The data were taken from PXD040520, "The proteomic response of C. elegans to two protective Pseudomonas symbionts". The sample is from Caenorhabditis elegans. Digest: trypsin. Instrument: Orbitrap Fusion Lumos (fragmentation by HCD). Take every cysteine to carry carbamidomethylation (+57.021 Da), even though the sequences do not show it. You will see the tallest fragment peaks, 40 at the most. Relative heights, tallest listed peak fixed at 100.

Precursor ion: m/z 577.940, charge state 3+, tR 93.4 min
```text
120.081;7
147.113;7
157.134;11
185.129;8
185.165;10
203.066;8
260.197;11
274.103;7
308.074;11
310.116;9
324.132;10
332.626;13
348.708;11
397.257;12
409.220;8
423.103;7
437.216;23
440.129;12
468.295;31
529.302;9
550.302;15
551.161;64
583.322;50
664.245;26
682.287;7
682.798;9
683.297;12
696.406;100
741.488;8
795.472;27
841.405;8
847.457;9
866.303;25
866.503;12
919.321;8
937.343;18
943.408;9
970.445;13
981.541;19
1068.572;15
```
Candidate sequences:
1. M[+15.9949]CDQISDAVLDAHLK - 0.99
Molecular formula: C71H118N20O26S2
Calculated monoisotopic mass: 1730.7968 Da
Share of listed intensity explained: 73%
Backbone bonds with an ion: 13 of 14
Measured neutral mass: 1730.798 Da
Order not shown by the fragments: M1-C2
Annotated peaks: 147.113: y1, 203.066: internal SD, 260.197: y2, 274.103: internal SDA, 308.074: b2, 324.132: internal DAH, 348.708: y6^2, 397.257: y3, 423.103: b3, 437.216: internal LDAH, 468.295: y4, 551.161: b4, 583.322: y5, 664.245: b5, 696.406: y6, 795.472: y7, 866.303: b7, 866.503: y8, 937.343: b8, 981.541: y9, 1068.572: y10